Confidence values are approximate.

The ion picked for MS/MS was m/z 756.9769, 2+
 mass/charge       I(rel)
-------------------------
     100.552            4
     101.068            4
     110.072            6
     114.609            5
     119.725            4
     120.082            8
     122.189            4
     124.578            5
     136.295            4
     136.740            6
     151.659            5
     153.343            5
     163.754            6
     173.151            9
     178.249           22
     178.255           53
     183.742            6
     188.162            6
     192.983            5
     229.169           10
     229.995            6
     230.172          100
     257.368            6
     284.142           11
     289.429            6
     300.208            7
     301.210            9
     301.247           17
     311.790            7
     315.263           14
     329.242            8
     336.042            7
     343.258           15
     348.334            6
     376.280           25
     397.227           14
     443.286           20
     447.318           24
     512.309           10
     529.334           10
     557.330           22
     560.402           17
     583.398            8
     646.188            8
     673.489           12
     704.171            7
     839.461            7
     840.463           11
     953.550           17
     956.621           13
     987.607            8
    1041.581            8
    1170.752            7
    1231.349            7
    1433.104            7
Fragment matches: 376.28 y1; 447.32 y2; 560.40 y3; 673.49 y4; 956.62 y6; 329.24 b1; 443.29 b2; 557.33 b3; 840.46 b5; 953.55 b6; 301.25 a1; 529.33 a3; 397.23 int(PWI); 230.17 whole tag
Peptide: [+229.1629]-VNNPWIIAK[+229.1629]
Estimated probability: 99%
Modifications: a TMT 6/10/11-plex tag on the N-terminus and a TMT 6/10/11-plex tag on K9
Theoretical neutral mass: 1511.9230 Da
Precursor error: +10.7 ppm
Bonds covered: 7 of 8
From protein: Probable butyrate:acetyl-CoA coenzyme A-transferase (Dhaf_2858, B8FXG2)
Position in protein: 299-307
Taxon: Desulfitobacterium hafniense
Neutral mass: 1511.939 Da
Cleavage: one end was not made by the enzyme

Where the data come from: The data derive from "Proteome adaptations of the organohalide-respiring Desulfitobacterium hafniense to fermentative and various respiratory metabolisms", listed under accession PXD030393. Source species: Desulfitobacterium hafniense DCB-2. Recorded for this sample: strain: DCB-2; material: cells; extract: OFF-Gel peptide fraction; fraction: 12. Cleavage enzyme: trypsin. Instrument: Orbitrap Fusion Lumos, HCD.